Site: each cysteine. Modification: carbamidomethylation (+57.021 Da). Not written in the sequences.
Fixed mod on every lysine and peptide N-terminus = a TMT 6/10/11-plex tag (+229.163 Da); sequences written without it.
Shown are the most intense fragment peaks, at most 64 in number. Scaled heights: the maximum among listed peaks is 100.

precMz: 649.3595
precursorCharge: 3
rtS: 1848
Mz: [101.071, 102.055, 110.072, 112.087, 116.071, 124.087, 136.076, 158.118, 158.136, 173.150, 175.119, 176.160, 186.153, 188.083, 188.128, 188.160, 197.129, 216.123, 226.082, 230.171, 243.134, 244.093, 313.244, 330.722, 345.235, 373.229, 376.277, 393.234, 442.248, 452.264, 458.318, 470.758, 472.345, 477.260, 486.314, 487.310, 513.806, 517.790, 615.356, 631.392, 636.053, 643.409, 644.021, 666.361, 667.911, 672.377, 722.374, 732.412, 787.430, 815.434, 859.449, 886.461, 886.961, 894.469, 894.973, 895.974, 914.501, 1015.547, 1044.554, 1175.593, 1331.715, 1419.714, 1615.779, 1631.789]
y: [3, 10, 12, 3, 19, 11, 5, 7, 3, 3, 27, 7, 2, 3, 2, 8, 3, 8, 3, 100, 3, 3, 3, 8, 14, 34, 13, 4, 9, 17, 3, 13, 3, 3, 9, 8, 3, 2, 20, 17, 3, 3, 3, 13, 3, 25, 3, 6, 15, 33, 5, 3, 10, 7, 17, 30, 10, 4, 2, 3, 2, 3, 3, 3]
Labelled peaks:
101.071 imm. Q
102.055 imm. E
112.087 imm. R-NH3
175.119 y_1
230.171 whole tag
330.722 y_3++
345.235 a_1
373.229 b_1
452.264 y_5++
458.318 a_2
486.314 b_2
615.356 b_3
643.409 y_3-NH3
666.361 y_9++
672.377 b_4
722.374 y_10-NH3++
787.430 y_11++
815.434 b_5
914.501 b_6
1015.547 y_6-NH3
1331.715 y_9
Plausible peptides:
#1 E(me)LEGE(me)VENEQKR (confidence 90%)
Formula: C77[13C]8H142N20[15N]2O29
Monoisotopic mass: 1945.0522 Da
Error: +2.3 ppm
Intensity explained: 56%
Backbone bonds with an ion: 9 of 11
Order taken from the database: N8-E9, Q10-K11

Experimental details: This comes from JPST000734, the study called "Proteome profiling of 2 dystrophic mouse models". The material is from Mus musculus. Protein digestion was performed with trypsin. Acquisition: HCD on Q Exactive.